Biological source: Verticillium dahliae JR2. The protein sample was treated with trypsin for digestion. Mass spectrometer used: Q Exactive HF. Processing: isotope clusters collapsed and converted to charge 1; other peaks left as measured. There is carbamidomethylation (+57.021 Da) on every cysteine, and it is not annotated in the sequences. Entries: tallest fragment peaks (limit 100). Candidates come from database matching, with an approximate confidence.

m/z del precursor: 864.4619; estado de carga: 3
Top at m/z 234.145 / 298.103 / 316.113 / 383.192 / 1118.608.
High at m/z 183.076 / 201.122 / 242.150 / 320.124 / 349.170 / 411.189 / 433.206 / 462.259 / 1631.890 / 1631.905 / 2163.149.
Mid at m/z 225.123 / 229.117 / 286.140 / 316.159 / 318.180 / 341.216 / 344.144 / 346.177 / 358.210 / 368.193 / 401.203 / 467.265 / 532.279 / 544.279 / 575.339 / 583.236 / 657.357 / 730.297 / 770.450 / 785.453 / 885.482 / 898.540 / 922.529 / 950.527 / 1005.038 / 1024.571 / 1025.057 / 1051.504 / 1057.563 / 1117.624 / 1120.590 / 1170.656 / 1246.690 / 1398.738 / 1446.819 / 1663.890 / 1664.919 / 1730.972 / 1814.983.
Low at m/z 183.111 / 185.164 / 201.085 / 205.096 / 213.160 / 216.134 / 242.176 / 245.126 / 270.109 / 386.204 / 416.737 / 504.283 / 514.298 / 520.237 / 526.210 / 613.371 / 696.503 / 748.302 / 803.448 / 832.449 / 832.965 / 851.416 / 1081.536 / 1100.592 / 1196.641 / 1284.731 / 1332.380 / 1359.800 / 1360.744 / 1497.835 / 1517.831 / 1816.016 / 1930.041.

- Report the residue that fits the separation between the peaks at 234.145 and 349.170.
  The distance between the peaks is 115.025, which fits the residue mass of asparagine (N) with deamidation, 115.027.

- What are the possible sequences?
    EADIDGFLVGGASLKPAFVEIIN[Deamidated]SK: 99%

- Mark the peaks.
  - b2-H2O, 183.076
- internal-SL-H2O, 183.111
- internal-LV-CO, 185.164
- b2, 201.085
- internal-SL, 201.122
- internal-GF, 205.096
- internal-LV, 213.160
- y2-H2O, 216.134
- internal-DI, 229.117
- y2, 234.145
- internal-IDG, 286.140
- b3-H2O, 298.103
- b3, 316.113
- internal-GFL, 318.180
- internal-DGF, 320.124
- internal-DID, 344.144
- y3, 349.170
- b4-H2O, 411.189
- internal-IDGF, 433.206
- y4, 462.259
- b5-H2O, 526.210
- internal-PAFVE, 544.279
- y5, 575.339
- b6-H2O, 583.236
- internal-PAFVEI, 657.357
- b7-H2O, 730.297
- b7, 748.302
- y7-H2O, 785.453
- y7, 803.448
- y18(2+), 922.529
- y8, 950.527
- y20(2+), 1024.571
- y10-H2O, 1100.592
- y10, 1118.608
- y11, 1246.690
- y12, 1359.800
- y13, 1446.819
- y14, 1517.831
- y16, 1631.905
- y17, 1730.972
- y21, 2163.149

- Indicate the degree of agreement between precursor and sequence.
  The expected m/z is 864.4583, making the error +4.2 ppm.